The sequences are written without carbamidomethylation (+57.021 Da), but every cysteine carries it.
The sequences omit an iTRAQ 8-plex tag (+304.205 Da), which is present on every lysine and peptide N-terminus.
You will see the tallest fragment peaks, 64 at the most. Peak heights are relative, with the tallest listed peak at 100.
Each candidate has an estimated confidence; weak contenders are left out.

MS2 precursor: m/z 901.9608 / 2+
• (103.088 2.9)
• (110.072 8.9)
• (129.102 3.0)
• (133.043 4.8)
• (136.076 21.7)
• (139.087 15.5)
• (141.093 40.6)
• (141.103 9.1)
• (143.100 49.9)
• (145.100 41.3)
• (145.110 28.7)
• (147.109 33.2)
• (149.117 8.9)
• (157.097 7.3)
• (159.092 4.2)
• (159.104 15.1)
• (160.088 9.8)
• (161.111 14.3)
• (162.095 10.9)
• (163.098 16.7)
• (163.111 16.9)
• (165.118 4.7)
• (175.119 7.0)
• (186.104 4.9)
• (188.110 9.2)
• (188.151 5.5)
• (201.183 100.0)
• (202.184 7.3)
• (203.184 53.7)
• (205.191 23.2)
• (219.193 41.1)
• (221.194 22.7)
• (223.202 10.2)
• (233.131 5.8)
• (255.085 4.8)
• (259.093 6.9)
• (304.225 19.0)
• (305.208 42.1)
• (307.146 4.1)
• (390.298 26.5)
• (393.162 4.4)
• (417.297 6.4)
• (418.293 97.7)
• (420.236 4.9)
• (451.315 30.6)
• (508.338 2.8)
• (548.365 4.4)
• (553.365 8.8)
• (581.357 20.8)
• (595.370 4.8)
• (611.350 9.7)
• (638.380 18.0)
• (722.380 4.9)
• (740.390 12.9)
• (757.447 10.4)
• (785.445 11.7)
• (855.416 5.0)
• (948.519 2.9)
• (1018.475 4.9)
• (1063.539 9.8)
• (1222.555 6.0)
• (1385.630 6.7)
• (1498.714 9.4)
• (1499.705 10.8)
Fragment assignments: {"451.315": "y_1 +K", "611.350": "y_2 +C", "740.390": "y_3 +E", "855.416": "y_4 +D", "1018.475": "y_5 +Y", "1222.555": "y_7 +GF", "1385.630": "y_8 +Y", "418.293": "b_1 +I", "581.357": "b_2 +Y", "638.380": "b_3 +G", "785.445": "b_4 +F", "948.519": "b_5 +Y", "1063.539": "b_6 +D", "722.380": "y_3-H2O", "390.298": "a_1", "553.365": "a_2", "757.447": "a_4", "133.043": "imm C(cam)", "136.076": "imm Y"}
Rank 1: IYGFYDECK
Est. probability: 99%
Modifications: only the fixed ones
Calculated mass: 1801.9170 Da
Matched intensity: 29%
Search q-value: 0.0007
Neutral mass: 1801.907 Da

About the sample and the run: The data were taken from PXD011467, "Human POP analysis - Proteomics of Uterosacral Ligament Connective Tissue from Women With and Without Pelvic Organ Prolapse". Sample organism: Homo sapiens. Conditions of this sample: material: uterosacral ligament connective tissue. The peptides result from digestion with trypsin. The data come from Q Exactive.